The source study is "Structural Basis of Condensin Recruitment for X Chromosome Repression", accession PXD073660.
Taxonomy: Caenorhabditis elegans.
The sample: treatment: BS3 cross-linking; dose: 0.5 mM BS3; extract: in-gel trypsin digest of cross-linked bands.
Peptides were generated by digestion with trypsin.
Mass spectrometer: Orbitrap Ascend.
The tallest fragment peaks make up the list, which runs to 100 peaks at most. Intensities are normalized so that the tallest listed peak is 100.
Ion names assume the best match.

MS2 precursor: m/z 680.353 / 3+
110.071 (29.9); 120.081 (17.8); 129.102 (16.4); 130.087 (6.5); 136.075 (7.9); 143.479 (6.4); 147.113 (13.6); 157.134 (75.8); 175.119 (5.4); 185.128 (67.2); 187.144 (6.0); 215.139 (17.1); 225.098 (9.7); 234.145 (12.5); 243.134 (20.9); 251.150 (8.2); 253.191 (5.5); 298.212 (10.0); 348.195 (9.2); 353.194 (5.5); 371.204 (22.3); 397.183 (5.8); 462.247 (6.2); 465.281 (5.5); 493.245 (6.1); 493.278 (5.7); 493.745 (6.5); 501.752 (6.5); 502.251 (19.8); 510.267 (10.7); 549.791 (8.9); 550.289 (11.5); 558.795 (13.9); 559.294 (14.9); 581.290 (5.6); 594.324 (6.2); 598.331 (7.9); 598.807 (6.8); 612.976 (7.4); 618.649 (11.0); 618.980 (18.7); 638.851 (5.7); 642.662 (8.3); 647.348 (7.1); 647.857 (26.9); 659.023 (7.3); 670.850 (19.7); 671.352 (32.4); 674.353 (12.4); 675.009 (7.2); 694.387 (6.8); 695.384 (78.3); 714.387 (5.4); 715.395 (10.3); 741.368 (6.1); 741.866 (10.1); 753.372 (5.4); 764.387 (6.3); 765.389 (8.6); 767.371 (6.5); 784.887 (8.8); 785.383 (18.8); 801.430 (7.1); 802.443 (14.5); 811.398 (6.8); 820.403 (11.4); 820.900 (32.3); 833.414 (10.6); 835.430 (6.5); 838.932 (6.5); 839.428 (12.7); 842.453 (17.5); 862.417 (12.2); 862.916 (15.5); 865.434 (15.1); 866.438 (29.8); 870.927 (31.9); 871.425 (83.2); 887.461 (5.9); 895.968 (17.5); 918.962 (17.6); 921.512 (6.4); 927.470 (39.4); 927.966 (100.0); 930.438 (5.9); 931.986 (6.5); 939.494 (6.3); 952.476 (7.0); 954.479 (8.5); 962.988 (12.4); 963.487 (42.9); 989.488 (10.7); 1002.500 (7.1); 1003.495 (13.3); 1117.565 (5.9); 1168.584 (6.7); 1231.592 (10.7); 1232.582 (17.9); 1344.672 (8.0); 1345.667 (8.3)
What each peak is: 110.07: imm H, 120.08: imm F, 129.10: y(1)-H2O, 130.09: y(1)-NH3, 147.11: y(1), 157.13: a(2), 185.13: b(2), 234.15: y(2), 298.21: b(3), 348.20: y(6)²⁺, 353.19: y(3)-H2O, 371.20: y(3), 397.18: internal-TASH, 462.25: internal-PNIH, 598.33: y(5), 598.81: b(11)²⁺, 618.65: y(16)³⁺, 618.98: y(16)³⁺ iso1, 674.35: prec-NH3³⁺, 694.39: b(7), 695.38: y(6), 741.37: y(12)²⁺, 741.87: y(12)²⁺ iso1, 784.89: y(13)²⁺, 785.38: y(13)²⁺ iso1, 811.40: y(14)-H2O²⁺, 820.40: y(14)²⁺, 820.90: y(14)²⁺ iso1, 838.93: y(15)-CH4SO²⁺, 839.43: y(15)-CH4SO²⁺ iso1, 842.45: y(7), 862.42: y(15)-NH3²⁺, 862.92: y(15)-NH3²⁺ iso1, 870.93: y(15)²⁺, 871.43: y(15)²⁺ iso1, 918.96: y(16)-NH3²⁺, 921.51: b(9), 927.47: y(16)²⁺, 927.97: y(16)²⁺ iso1, 954.48: y(17)-NH3²⁺, 962.99: y(17)²⁺, 963.49: y(17)²⁺ iso1, 989.49: y(8), 1231.59: y(10), 1344.67: y(11), 1345.67: y(11) iso1
What it could be:
* LALTASHINQM[+15.9949]FPNIHSK isolated at M+1, 0.85
* another sequence or form, 0.15
Elemental formula: C90H144N26O26S | Protein: Condensin complex subunit dpy-26 (dpy-26, G5EGE9) | Position in protein: 959-976 | Organism: Caenorhabditis elegans | Order not shown by the fragments: N14-I15